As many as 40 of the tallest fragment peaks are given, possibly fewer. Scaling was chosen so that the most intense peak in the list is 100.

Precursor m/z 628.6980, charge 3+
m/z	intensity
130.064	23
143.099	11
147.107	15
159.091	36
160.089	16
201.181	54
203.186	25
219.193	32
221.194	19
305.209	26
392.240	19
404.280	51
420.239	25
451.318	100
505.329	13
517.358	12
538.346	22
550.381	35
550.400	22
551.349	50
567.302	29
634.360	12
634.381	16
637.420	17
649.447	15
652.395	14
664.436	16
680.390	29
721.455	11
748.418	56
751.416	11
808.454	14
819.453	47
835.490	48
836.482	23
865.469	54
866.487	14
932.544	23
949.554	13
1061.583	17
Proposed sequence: [+304.2054]-SLENAIEWSVK[+304.2054] (confidence 90%)
Modifications: an iTRAQ 8-plex tag on the N-terminus and an iTRAQ 8-plex tag on K11; Precursor mass error: +5.7 ppm; Explained intensity: 35%; Bond coverage: 10 of 10; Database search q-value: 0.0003; Protein: Protein phosphatase methylesterase 1 (Ppme1, Q8BVQ5); Order taken from the database: none
Matched peaks:
130.064	23	none
143.099	11	none
147.107	15	none
159.091	36	W immonium
160.089	16	none
201.181	54	none
203.186	25	none
219.193	32	none
221.194	19	none
305.209	26	none
392.240	19	b1
404.280	51	none
420.239	25	none
451.318	100	y1
505.329	13	b2
517.358	12	none
538.346	22	none
550.381	35	y2
550.400	22	none
551.349	50	none
567.302	29	none
634.360	12	none
634.381	16	b3
637.420	17	y3
649.447	15	none
652.395	14	none
664.436	16	none
680.390	29	none
721.455	11	none
748.418	56	b4
751.416	11	none
808.454	14	none
819.453	47	b5
835.490	48	none
836.482	23	none
865.469	54	none
866.487	14	none
932.544	23	b6
949.554	13	none
1061.583	17	b7

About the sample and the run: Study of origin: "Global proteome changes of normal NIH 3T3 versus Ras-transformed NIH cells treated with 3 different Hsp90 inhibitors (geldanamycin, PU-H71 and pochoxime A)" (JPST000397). Sample species: Mus musculus. Recorded for this sample: material: cultured fibroblast cells; time: 24 h treatment; medium: DMEM with 10% fetal bovine serum; mixed in run: normal NIH-3T3 and Ras-transformed NIH-3T3 cells treated with vehicle (DMSO), geldanamycin, PU-H71 or pochoxime A. Proteins were cut into peptides with trypsin. Spectrometer: TripleTOF 5600.